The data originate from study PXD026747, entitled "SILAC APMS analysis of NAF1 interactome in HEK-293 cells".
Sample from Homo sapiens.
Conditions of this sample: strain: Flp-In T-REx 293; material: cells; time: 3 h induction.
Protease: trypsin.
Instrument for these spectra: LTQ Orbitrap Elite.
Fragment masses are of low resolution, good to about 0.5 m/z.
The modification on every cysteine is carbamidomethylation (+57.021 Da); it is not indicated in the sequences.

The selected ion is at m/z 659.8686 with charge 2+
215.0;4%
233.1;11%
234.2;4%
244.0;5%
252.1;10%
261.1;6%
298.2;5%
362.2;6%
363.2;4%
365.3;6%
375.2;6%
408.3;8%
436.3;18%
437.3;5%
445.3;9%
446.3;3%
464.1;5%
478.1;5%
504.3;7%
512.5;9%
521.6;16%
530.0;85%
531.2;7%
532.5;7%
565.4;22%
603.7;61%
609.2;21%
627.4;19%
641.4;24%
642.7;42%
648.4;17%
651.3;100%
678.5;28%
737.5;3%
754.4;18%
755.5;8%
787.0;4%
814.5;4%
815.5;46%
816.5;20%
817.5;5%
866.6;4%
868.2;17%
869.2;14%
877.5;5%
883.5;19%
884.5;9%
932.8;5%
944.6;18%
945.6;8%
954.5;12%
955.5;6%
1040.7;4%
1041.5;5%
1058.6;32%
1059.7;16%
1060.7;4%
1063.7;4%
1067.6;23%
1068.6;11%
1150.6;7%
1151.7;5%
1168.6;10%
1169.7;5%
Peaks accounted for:
252.1  y2
365.3  y3
436.3  y4
565.4  y5
678.5  y6
815.5  y7
408.3  y7^2
944.6  y8
1058.6  y9
530.0  y9^2
603.7  y10^2
261.1  b2
375.2  b3
504.3  b4
641.4  b5
754.4  b6
883.5  b7
954.5  b8
1067.6  b9
1168.6  b10
1040.7  y9-H2O
1041.5  y9-NH3
737.5  b6-NH3
1150.6  b10-H2O
233.1  a2
651.3  precursor-H2O^2
437.3  y4+i
755.5  b6+i
816.5  y7+i
884.5  b7+i
945.6  y8+i
955.5  b8+i
1059.7  y9+i
1068.6  b9+i
1169.7  b10+i
Peptide: LFNEHIEALTK(+4) (prob. 99%)
Elemental formula: C60H91[2H]4N15O18 | Theoretical neutral mass: 1317.7231 Da | Precursor error: -0.3 ppm | Cleavages seen: 10 of 10 | Source protein: Transcription elongation regulator 1 (TCERG1, O14776) | Measured neutral mass: 1317.723 Da | Order not fixed by the main ion series: none